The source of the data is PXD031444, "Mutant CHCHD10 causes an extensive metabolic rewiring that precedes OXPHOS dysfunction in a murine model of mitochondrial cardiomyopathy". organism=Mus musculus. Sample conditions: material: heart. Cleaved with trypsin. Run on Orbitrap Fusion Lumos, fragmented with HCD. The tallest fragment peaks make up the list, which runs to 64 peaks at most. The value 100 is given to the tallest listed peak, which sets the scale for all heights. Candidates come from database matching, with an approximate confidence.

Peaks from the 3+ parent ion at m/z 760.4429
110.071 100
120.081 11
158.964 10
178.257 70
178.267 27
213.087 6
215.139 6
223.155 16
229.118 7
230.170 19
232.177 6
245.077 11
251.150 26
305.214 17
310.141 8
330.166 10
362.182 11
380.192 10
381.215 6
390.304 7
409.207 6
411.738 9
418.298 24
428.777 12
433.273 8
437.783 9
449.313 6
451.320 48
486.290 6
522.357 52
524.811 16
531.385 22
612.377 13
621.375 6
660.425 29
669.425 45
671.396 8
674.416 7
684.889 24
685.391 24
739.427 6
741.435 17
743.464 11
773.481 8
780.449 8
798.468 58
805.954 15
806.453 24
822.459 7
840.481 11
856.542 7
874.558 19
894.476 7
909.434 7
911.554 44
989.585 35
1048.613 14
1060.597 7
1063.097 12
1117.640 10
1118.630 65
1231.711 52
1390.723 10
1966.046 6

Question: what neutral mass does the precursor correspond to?
That works out to 2278.307 Da: (m/z − 1.00728) × 3.

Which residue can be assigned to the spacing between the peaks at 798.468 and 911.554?
Difference 113.086, in line with leucine or isoleucine (L/I) (residue mass 113.084).

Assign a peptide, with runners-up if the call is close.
{"(tmtpro)-LLETIDQ(deam)LHLEFAK(tmtpro)": "confident"}

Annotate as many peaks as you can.
110.071 is imm. H, 1118.630 is b_7, 798.468 is y_4, 1231.711 is b_8, 522.357 is y_2, 451.320 is y_1, 669.425 is y_3, 911.554 is y_5, 989.585 is b_6, 660.425 is b_3, 251.150 is internal-LH, 806.453 is b_11 2+ M+1, 685.391 is b_9 2+ M+1, 684.889 is b_9 2+, 418.298 is b_1, 531.385 is b_2, 874.558 is b_5, 741.435 is b_10 2+, 305.214 is tag ion, 223.155 is internal-LH-CO, 524.811 is y_6 2+, 805.954 is b_11 2+, 1048.613 is y_6, 743.464 is b_4-H2O, 120.081 is imm. F, 245.077 is internal-DQ(deam), 380.192 is internal-Q(deam)LH, 330.166 is internal-TID, 856.542 is b_5-H2O, 229.118 is internal-ID, 390.304 is a_1, 215.139 is internal-TI

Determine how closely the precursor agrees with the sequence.
With a calculated m/z of 760.4429, the error comes to 0.0 ppm.

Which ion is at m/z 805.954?
It is b_11 2+ at m/z 805.954: the first 11 residues (LLETIDQLHLE), charge 2+.